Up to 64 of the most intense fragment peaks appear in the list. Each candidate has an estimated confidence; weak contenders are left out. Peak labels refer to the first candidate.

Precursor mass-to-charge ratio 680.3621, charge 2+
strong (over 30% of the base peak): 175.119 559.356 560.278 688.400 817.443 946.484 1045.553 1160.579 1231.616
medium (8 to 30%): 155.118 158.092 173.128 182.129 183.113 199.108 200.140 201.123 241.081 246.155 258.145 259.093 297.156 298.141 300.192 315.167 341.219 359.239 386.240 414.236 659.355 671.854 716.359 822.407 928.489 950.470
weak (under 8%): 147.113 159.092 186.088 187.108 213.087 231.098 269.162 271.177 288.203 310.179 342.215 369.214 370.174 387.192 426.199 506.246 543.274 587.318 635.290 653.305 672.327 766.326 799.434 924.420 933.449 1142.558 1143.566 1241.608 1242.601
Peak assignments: 175.119 (y1 +R); 288.203 (y2 +L); 359.239 (y3 +A); 559.356 (y5 +SL); 688.400 (y6 +E); 817.443 (y7 +E); 946.484 (y8 +E); 1045.553 (y9 +V); 1160.579 (y10 +D); 1231.616 (y11 +A); 200.140 (b2 +KA); 315.167 (b3 +D); 414.236 (b4 +V); 543.274 (b5 +E); 158.092 (y1-NH3); 271.177 (y2-NH3); 342.215 (y3-NH3); 799.434 (y7-H2O); 182.129 (b2-H2O); 183.113 (b2-NH3); 297.156 (b3-H2O); 298.141 (b3-NH3); 386.240 (a4); 173.128 (internal SL-CO); 201.123 (internal SL); 231.098 (internal EE-CO); 241.081 (internal EE-H2O); 259.093 (internal EE)
Sequence: KADVEEESLALR, probability 0.99
Mods: none | Theoretical neutral mass: 1358.7042 Da | Error: +4.0 ppm | Intensity explained: 70% | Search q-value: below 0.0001 | Observed mass: 1358.710 Da

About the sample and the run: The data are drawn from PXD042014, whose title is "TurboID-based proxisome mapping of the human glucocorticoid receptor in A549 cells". The specimen is from Homo sapiens. Sample conditions: strain: A549; material: cells; extract: streptavidin pull-down of biotinylated proteins. enzyme=trypsin. How were the spectra acquired? On Q Exactive HF, using HCD.